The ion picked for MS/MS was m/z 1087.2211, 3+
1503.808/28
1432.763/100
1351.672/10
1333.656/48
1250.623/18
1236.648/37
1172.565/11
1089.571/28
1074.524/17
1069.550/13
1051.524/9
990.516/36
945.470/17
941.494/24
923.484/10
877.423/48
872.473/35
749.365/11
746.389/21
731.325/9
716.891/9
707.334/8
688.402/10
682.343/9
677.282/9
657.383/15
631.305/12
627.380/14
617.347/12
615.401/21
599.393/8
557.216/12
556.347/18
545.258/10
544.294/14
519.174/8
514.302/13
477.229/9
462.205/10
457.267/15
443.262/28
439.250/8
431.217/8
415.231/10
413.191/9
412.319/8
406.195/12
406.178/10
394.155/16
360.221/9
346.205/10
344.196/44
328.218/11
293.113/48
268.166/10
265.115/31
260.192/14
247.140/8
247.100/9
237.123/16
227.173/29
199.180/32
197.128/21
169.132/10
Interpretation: IITESLNTSQYTYEIAPVFVLMEEEVLK
Confidence in the match: secure, 99%
Modifications: none; Error: -6.3 ppm; Backbone bonds with an ion: 17 of 27; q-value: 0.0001; Protein match: Cysteine sulfinic acid decarboxylase (Csad, Q64611); Position in protein: 106-133; Species: Rattus norvegicus; Precursor neutral mass: 3258.641 Da
Ions assigned: 260.19 y2; 617.35 y5; 746.39 y6; 877.42 y7; 990.52 y8; 1089.57 y9; 1236.65 y10; 1432.76 y12; 716.89 y12^2; 1503.81 y13; 227.17 b2; 328.22 b3; 457.27 b4; 544.29 b5; 657.38 b6; 872.47 b8; 1250.62 b11; 1351.67 b12; 439.25 b4-18; 941.49 b9-18; 1069.55 b10-18; 1333.66 b12-18; 199.18 a2; 169.13 PV-28 internal; 197.13 PV internal; 237.12 YT-28 internal; 247.14 VF internal; 265.12 YT internal; 268.17 APV internal; 293.11 YE internal; 344.20 PVF internal; 406.20 YEI internal; 415.23 APVF internal; 443.26 PVFV internal; 477.23 YEIA internal; 519.17 MEEE internal; 556.35 PVFVL internal

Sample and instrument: This one is from Rattus norvegicus. The study asks how donor age affects liver graft quality during normothermic ex vivo machine perfusion. Livers from 3- and 12-month-old rats were either perfused for 6 hours at 37 °C or kept in static cold storage as reference (6 per group). Liver tissue and bile after perfusion were analysed by label-free proteomics. Sample details: strain: Sprague-Dawley; material: liver tissue. The sample was digested using trypsin. Mass spectrometer: impact II.